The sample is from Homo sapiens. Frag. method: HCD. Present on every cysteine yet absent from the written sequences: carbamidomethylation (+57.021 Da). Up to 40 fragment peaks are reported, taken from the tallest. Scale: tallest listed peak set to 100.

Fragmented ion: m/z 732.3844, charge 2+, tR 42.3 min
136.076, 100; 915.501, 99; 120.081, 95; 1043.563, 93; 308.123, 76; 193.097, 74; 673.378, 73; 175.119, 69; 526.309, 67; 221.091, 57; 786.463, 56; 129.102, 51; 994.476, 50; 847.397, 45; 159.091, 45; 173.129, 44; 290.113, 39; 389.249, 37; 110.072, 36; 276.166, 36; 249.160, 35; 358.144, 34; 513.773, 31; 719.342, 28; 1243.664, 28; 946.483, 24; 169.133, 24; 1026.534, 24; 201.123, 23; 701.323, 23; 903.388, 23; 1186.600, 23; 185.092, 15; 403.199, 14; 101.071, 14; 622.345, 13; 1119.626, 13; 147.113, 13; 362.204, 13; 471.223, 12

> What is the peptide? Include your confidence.
GYSLQELFHLTR
Confidence: very high

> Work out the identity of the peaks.
- 136.076: Y immonium
- 915.501: y7
- 120.081: F immonium
- 1043.563: y8
- 308.123: b3
- 193.097: a2
- 673.378: y5
- 175.119: y1
- 526.309: y4
- 221.091: b2
- 786.463: y6
- 173.129: int. SL-CO
- 290.113: b3-H2O
- 389.249: y3
- 110.072: H immonium
- 276.166: y2
- 513.773: y8-NH3²⁺
- 1243.664: y10
- 1026.534: y8-NH3
- 201.123: int. SL
- 403.199: b4-H2O
- 101.071: Q immonium
- 622.345: y10²⁺